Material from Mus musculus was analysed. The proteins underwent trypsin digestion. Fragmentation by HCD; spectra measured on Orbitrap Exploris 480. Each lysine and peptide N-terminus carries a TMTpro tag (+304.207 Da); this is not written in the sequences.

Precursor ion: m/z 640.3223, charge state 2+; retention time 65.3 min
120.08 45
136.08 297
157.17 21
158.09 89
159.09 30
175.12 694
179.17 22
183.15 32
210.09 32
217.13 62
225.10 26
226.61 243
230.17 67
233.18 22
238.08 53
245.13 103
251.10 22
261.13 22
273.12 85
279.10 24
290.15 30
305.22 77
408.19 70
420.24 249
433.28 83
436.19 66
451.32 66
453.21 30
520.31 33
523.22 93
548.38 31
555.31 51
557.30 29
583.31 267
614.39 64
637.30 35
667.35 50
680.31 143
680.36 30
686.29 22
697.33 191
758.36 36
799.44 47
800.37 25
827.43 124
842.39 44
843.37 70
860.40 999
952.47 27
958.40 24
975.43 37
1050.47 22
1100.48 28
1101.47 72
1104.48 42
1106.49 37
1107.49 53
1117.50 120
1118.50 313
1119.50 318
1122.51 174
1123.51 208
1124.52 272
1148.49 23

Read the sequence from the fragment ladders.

With m/z 640.3223 and charge 2+, the precursor has a neutral mass of 1278.630 Da.

y ladder from the C-terminus, baseline water + proton = 19.018:
y1 175.12: +156.10 = R
y2 290.15: +115.03 = D
y3 453.21: +163.06 = Y
y5 697.33: +244.12 = maybe F + P, or L/I + M; order not shown
y6 860.40: +163.07 = Y
Last y ion to whole peptide (MH+): 419.24 = D with the terminal +304.21

The b series goes from the N-terminus, and its starting value is a proton (1.007):
b1 420.24: +419.23 = D with the terminal +304.21
b2 583.31: +163.07 = Y
b3 680.36: +97.05 = P
b4 827.43: +147.07 = F
Step from the final b ion to the whole peptide (MH+ - H2O): 434.20 = a gap that this step does not resolve

The assignment is DYPFYDR, and calculation gives its mass as 1278.621 Da.

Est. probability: 95%
Peak labels:
860.40 y6
175.12 y1
136.08 immonium Y
583.31 b2
420.24 b1
697.33 y5
680.31 y5-17
827.43 b4
245.13 PF internal
523.22 PFYD internal
158.09 y1-17
273.12 y2-17
305.22 tag ion
843.37 y6-17
408.19 YPF internal
436.19 y3-17
217.13 PF-28 internal
555.31 a2
799.44 a4
120.08 immonium F
842.39 y6-18
290.15 y2
453.21 y3
680.36 b3
279.10 YD internal
261.13 YP internal
251.10 YD-28 internal